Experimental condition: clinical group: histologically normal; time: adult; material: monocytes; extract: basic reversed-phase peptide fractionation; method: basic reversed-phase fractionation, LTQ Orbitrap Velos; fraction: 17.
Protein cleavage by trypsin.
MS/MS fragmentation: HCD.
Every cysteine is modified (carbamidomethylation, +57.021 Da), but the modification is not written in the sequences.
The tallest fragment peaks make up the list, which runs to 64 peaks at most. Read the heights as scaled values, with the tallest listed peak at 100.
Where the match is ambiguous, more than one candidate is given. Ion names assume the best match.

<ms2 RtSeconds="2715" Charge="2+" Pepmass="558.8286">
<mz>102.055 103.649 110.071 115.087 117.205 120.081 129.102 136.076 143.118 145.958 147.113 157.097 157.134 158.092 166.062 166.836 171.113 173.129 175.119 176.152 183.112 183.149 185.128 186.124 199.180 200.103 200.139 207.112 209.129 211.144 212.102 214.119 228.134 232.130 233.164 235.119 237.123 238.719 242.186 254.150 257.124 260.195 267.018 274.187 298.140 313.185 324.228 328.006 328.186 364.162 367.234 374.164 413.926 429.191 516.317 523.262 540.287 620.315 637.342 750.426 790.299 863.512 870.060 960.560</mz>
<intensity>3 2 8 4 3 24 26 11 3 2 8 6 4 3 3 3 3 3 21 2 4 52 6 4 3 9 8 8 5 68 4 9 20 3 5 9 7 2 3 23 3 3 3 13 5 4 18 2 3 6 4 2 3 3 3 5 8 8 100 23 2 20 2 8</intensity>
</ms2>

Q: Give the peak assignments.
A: 175.119 y1 +R, 274.187 y2 +V, 540.287 y4 +HE, 637.342 y5 +P, 750.426 y6 +L, 863.512 y7 +L, 960.560 y8 +P, 157.097 b1 +[Carbamyl]-L, 254.150 b2 +P, 367.234 b3 +L, 158.092 y1-NH3, 523.262 y4-NH3, 620.315 y5-NH3, 129.102 a1, 183.149 internal-PL-CO, 211.144 internal-PL, 235.119 internal-PH, 324.228 internal-PLL, 364.162 internal-PHE, 102.055 immonium E, 110.071 immonium H

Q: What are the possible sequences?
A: [Carbamyl]-LPLLPHEVR, near certain

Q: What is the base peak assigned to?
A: m/z 637.342 = y5; the last 5 residues (PHEVR), charge 1+.

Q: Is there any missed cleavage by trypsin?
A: None present.

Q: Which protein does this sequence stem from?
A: ATPase GET3 (GET3, O43681), residues 318 to 326.

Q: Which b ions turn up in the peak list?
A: b1, b2 and b3.